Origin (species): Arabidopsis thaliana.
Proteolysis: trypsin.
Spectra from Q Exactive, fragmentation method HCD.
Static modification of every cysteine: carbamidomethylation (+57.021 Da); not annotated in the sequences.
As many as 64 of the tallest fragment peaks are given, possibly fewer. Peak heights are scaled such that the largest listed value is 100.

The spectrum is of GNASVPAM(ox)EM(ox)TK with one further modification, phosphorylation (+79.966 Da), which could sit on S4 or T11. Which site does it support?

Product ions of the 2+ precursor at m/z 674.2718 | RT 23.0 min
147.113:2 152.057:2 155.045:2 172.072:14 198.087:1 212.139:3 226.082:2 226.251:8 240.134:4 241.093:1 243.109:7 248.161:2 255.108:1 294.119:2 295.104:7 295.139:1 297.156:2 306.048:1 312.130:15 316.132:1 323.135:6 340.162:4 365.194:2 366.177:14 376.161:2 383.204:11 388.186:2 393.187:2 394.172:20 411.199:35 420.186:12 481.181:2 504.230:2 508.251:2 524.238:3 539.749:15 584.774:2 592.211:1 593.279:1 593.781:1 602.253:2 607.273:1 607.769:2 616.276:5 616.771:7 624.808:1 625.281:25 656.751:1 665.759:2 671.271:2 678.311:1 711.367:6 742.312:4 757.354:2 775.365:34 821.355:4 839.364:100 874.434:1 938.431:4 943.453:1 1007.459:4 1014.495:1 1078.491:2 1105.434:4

So it is S4: GNAS(ph)VPAM(ox)EM(ox)TK. On the basis of y7++ at 420.186, y6 at 742.312 and y7 at 839.364, the site that fits is S4, not T11.

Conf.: 99%
Labelled peaks:
y1 147.113
b2-NH3 155.045
b2 172.072
b3-NH3 226.082
b3 243.109
y2 248.161
b4-H3PO4 312.130
PAM(ox) internal 316.132
y7-CH4SO++ 388.186
b5-H3PO4 411.199
y7++ 420.186
y9-H3PO4++ 504.230
b6-H3PO4 508.251
y4 524.238
y10-H3PO4++ 539.749
PAM(ox)EM(ox) internal 592.211
y5-CH4SO 607.273
parent-H3PO4++ 625.281
parent-NH3++ 665.759
y5 671.271
y6-CH4SO 678.311
y6 742.312
y7-CH4SO 775.365
y7-H2O 821.355
y7 839.364
y8-CH4SO 874.434
y8 938.431
y9-H3PO4 1007.459
y10-H3PO4 1078.491
y9 1105.434